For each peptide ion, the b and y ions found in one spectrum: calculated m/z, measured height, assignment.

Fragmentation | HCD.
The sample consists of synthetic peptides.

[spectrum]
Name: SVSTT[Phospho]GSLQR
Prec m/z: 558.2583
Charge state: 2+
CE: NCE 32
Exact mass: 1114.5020
# m/z|RelativeIntensity|Ion
187.108|100|b2
929.409|92|y8
560.315|81|y5
175.119|27|y1
503.294|24|y4
465.208|23|y8++
416.262|22|y3
741.329|21|y6
274.140|16|b3
303.178|16|y2
842.377|14|y7

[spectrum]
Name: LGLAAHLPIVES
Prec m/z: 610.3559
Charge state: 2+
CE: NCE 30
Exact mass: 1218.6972
# m/z|RelativeIntensity|Ion
676.414|100|b7
886.551|94|b9
985.619|56|b10
563.330|31|b6
235.092|29|y2
773.467|21|b8
387.237|19|b8++
106.050|18|y1
443.779|12|b9++
334.161|10|y3
171.113|7|b2
284.197|7|b3
544.298|7|y5
493.313|4|b10++
1114.662|4|b11
338.711|3|b7++
355.234|3|b4
557.835|3|b11++
865.478|3|y8
936.515|3|y9
1106.620|3|y11
426.271|1|b5
657.382|1|y6

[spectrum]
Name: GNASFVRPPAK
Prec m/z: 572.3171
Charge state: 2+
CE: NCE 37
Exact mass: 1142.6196
# m/z|RelativeIntensity|Ion
172.072|100|b2
667.425|81|y6
901.525|76|y8
814.493|74|y7
412.255|49|y4
243.109|41|b3
568.357|39|y5
972.562|25|y9
147.113|12|y1
315.203|10|y3
330.141|10|b4
451.266|10|y8++
732.379|10|b7

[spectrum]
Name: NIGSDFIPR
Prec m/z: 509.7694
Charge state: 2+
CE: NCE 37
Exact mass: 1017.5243
# m/z|RelativeIntensity|Ion
791.405|100|y7
532.324|55|y4
272.172|33|y2
228.134|14|b2
734.383|11|y6
175.119|9|y1
647.351|9|y5
385.256|8|y3
285.156|2|b3
904.489|1|y8

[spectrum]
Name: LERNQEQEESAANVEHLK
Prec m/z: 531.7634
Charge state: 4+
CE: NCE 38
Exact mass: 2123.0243
# m/z|RelativeIntensity|Ion
770.379|100|b6
810.447|97|y7
739.410|92|y6
397.256|82|y3
526.298|82|y4
641.337|73|b5
147.113|72|y1
625.367|66|y5
260.197|59|y2
513.278|47|b4
968.516|40|y9
898.438|36|b7
514.244|33|b8++
385.693|24|b6++
321.172|23|b5++
449.723|22|b7++
399.235|21|b3
243.134|20|b2
484.762|18|y9++
622.281|17|b10++
405.727|16|y7++
1027.480|15|b8
1097.559|14|y10
313.187|12|y5++
370.208|12|y6++
452.225|10|y12+++

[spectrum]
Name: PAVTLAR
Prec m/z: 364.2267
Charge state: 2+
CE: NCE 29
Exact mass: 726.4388
# m/z|RelativeIntensity|Ion
630.393|100|y6
559.356|77|y5
460.288|47|y4
169.097|46|b2
175.119|20|y1
359.240|7|y3
268.166|5|b3
246.156|3|y2

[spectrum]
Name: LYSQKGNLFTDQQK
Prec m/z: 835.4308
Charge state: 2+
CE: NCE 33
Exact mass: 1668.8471
# m/z|RelativeIntensity|Ion
1050.521|100|y9
277.155|59|b2
619.305|49|y5
766.373|46|y6
1178.616|44|y10
697.357|40|y12++
518.257|28|y4
589.812|25|y10++
1393.707|25|y12
879.457|23|y7
403.230|20|y3
778.889|19|y13++
147.113|18|y1
275.171|18|y2
904.489|18|b8
364.187|15|b3
993.500|15|y8
791.405|13|b7
1267.632|11|b11
620.340|9|b5
677.362|9|b6
1306.675|5|y11
1395.690|5|b12
653.841|4|y11++
1152.605|4|b10
698.349|2|b12++
762.378|2|b13++
1523.749|2|b13

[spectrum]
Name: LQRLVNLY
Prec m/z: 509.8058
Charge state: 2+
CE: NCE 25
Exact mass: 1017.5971
# m/z|RelativeIntensity|Ion
724.446|100|b6
182.081|60|y1
837.531|54|b7
362.727|49|b6++
295.165|48|y2
610.404|43|b5
419.269|34|b7++
777.462|13|y6
409.208|10|y3
398.251|9|b3
511.335|9|b4
242.150|7|b2
905.520|5|y7
305.705|2|b5++
508.277|2|y4

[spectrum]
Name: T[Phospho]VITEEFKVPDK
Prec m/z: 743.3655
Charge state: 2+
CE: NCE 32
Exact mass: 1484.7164
# m/z|RelativeIntensity|Ion
359.193|100|y3
1092.557|90|y9
1205.641|37|y10
603.324|36|y10++
991.509|32|y8
546.782|28|y9++
862.467|28|y7
147.113|26|y1
733.424|24|y6
458.261|22|y4
586.356|13|y5
262.140|12|y2
281.090|10|b2
652.858|8|y11++
1304.710|8|y11
496.258|7|y8++

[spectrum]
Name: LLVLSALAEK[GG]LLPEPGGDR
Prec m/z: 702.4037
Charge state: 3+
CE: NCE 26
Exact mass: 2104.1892
# m/z|RelativeIntensity|Ion
727.337|100|y7
940.018|30|y17++
227.175|27|b2
833.942|24|y15++
890.484|22|y16++
364.172|20|y7++
501.242|17|y5
326.244|16|b3
840.421|11|y8
1152.699|10|b10
1265.783|7|b11
420.714|6|y8++
698.365|6|y12++
754.907|6|y13++
790.426|6|y14++
576.853|5|b10++
597.397|5|b6
633.395|5|b11++
710.481|5|b7
953.505|5|y9
1378.867|5|b12
439.328|4|b4
910.561|4|b9
630.284|3|y6
662.846|3|y11++
781.518|3|b8
996.560|3|y18++
175.119|2|y1
251.124|2|y5++
526.360|2|b5
689.937|2|b12++
1195.643|1|y10